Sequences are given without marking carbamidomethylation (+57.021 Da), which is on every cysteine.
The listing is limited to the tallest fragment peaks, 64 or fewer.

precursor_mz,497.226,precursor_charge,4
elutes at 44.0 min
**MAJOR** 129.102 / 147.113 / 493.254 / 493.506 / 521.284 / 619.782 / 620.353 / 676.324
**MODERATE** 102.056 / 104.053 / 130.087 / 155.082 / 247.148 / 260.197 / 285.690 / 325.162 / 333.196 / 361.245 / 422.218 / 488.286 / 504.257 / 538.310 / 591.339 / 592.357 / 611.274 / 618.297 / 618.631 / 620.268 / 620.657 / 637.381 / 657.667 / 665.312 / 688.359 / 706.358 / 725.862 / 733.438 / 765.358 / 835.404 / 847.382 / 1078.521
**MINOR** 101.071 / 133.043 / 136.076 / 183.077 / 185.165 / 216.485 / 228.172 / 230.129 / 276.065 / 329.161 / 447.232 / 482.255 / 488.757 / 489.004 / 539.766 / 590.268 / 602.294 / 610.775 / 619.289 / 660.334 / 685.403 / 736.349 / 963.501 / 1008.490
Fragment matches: 147.113 (y1 +K) | 285.690 (y5^2) | 685.403 (y6 +D) | 129.102 (y1-H2O) | 130.087 (y1-NH3) | 183.077 (b2-H2O) | 102.056 (a1)
Candidate: EAENFHEDDDVDVRPAK (confidence 60%)
Probable second peptide in the scan: QGRPVVICDKEDTETIK (4+), giving 260.197 (y2) | 361.245 (y3) | 538.310 (b5) | 591.339 (y5) | 637.381 (b6) | 706.358 (y6) | 835.404 (y7) | 963.501 (y8) | 1078.521 (y9)

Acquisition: The sample under study is from Mus musculus. Conditions of this sample: genotype: wild type; health: healthy. The enzyme used for digestion was trypsin. Acquisition details: instrument Q Exactive HF-X, fragmentation HCD.